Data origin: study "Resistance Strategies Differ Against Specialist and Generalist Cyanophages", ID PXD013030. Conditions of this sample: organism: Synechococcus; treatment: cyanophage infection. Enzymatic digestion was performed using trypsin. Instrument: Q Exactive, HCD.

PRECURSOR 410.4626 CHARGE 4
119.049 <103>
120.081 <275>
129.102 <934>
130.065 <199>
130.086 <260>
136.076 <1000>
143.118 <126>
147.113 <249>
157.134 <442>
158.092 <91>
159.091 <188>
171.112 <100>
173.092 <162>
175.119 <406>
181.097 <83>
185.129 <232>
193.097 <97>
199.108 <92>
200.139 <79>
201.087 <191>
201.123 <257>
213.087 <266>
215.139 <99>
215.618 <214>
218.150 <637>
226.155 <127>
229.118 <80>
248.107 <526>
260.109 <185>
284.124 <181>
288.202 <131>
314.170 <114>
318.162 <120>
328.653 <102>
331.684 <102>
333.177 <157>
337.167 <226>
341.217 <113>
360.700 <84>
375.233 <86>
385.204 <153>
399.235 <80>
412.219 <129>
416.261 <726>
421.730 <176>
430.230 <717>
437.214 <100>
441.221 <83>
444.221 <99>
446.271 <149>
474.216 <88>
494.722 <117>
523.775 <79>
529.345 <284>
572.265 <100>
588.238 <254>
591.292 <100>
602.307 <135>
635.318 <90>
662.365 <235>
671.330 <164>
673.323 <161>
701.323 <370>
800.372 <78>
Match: AKPDIHPTWYPDAK
Assignment confidence: 85%
Calculated mass: 1637.8202 Da
Backbone bonds with an ion: 8 of 13
Measured neutral mass: 1637.821 Da
Residues the ladder does not order: A1-K2, P3-D4, I5-H6, P7-W9
Identified fragments: y1 = 147.113; y2 = 218.150; y3 = 333.177; y4 = 430.230; y4 2+ = 215.618; b2 = 200.139; b4 = 412.219; b6 = 662.365; b6 2+ = 331.684; b9 2+ = 523.775; y1-H2O = 129.102; y1-NH3 = 130.086; y2-NH3 = 201.123; b8-H2O 2+ = 421.730; int PDA = 284.124; immonium Y = 136.076; immonium W = 159.091